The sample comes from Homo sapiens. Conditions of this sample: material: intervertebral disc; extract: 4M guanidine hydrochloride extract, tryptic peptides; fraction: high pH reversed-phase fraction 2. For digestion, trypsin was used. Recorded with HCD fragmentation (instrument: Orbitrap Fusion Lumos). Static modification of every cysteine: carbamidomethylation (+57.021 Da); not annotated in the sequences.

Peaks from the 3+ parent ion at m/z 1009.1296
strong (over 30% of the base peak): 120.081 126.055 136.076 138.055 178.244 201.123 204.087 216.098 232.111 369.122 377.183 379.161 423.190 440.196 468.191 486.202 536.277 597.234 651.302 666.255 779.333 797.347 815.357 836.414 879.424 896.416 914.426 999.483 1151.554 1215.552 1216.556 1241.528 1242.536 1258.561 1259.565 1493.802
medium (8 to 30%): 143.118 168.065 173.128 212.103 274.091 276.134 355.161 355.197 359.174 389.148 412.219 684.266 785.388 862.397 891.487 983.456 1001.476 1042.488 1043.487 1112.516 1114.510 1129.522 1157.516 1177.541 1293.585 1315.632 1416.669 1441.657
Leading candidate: EPCVESLVSQYFQTVTDYGK[+43.0058]DLM[+15.9949]EK
Probability: 0.90
Elemental formula: C131H201N31O47S2
Calculated mass: 3024.3733 Da
Explained intensity: 60%
Cleavages seen: 11 of 24
Order not shown by the fragments: E1-V4, E5-L7, S9-Q10, Y11-V15, G19-K20, M23-K25
Explained peaks:
ion	m/z
y3	423.190
y4	536.277
y5	651.302
y7	879.424
y8	1042.488
y9	1157.516
y10	1258.561
b4	486.202
b7	815.357
b8	914.426
b10	1129.522
y7-NH3	862.397
y10-NH3	1241.528
y12-NH3	1441.657
b3-H2O	369.122
b4-H2O	468.191
b5-H2O	597.234
b6-H2O	684.266
b7-H2O	797.347
b8-H2O	896.416
b9-H2O	983.456
b22-NH3 2+	1293.585
SL-CO internal	173.128
SL internal	201.123
SQ internal	216.098
FQ internal	276.134
FQT-H2O internal	359.174
FQT internal	377.183
SQY internal	379.161
CVE internal	389.148
F immonium	120.081
Y immonium	136.076
y8 13C	1043.487
y10-NH3 13C	1242.536
y10 13C	1259.565